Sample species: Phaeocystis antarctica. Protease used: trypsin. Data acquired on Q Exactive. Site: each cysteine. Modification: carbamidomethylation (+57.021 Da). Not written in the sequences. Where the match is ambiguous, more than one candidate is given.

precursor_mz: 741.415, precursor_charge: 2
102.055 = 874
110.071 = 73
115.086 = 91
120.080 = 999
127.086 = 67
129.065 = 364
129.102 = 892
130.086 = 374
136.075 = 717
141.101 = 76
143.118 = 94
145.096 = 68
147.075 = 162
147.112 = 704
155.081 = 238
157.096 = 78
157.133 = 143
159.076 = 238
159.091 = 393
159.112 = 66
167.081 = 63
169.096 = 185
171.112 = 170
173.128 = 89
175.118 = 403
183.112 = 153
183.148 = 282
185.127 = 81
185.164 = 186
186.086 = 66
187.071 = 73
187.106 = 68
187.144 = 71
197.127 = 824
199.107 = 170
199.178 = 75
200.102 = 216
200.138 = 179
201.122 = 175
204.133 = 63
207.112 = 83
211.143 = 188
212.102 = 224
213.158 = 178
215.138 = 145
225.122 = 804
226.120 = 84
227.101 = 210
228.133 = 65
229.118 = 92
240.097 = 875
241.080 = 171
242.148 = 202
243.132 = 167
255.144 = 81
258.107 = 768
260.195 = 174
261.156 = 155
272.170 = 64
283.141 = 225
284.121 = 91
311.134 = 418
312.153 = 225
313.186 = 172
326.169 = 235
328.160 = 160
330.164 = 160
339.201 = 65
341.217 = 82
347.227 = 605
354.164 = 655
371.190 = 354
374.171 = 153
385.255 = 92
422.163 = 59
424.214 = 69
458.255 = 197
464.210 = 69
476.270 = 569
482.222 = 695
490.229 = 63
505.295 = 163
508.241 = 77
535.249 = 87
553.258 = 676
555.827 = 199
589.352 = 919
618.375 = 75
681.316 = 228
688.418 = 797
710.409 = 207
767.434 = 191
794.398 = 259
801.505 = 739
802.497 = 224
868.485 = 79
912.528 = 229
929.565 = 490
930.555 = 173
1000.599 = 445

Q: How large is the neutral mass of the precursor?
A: 1480.815 Da. Working: subtract the proton mass 1.00728 from the m/z, then multiply by 2.

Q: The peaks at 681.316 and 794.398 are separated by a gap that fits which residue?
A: The match is leucine or isoleucine (L/I): gap 113.082, residue mass 113.084.

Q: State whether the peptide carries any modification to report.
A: Yes, report cyclisation to pyroglutamate on the N-terminus.

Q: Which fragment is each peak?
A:
- y1 +K, 147.112
- y2 +I, 260.195
- y3 +S, 347.227
- y4 +E, 476.270
- y5 +I, 589.352
- y6 +V, 688.418
- y7 +L, 801.505
- y8 +Q, 929.565
- y9 +A, 1000.599
- b2 +[Gln->pyro-Glu]-QL, 225.122
- b3 +E, 354.164
- b4 +Q, 482.222
- b5 +A, 553.258
- b6 +Q, 681.316
- b7 +L, 794.398
- y1-H2O, 129.102
- y1-NH3, 130.086
- y4-H2O, 458.255
- y8-NH3, 912.528
- y10-H2O²⁺, 555.827
- b2-H2O, 207.112
- b4-H2O, 464.210
- b5-H2O, 535.249
- a2, 197.127
- a3, 326.169
- int(SI-CO), 173.128
- int(SI-H2O), 183.112
- int(LV-CO), 185.164
- int(QA), 200.102
- int(SI), 201.122
- int(LV), 213.158
- int(LE-CO), 215.138
- int(EQ-H2O), 240.097
- int(QL), 242.148
- int(LE), 243.132
- int(EQ), 258.107
- int(IES-H2O), 312.153
- int(AQL), 313.186
- int(QAQ), 328.160
- int(IES), 330.164
- int(QLV), 341.217
- int(LEQ), 371.190
- E immonium, 102.055

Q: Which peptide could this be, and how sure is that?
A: {"[Gln->pyro-Glu]-QLEQAQLVIESIK": "99%"}

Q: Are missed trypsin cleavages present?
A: Missed sites: 0.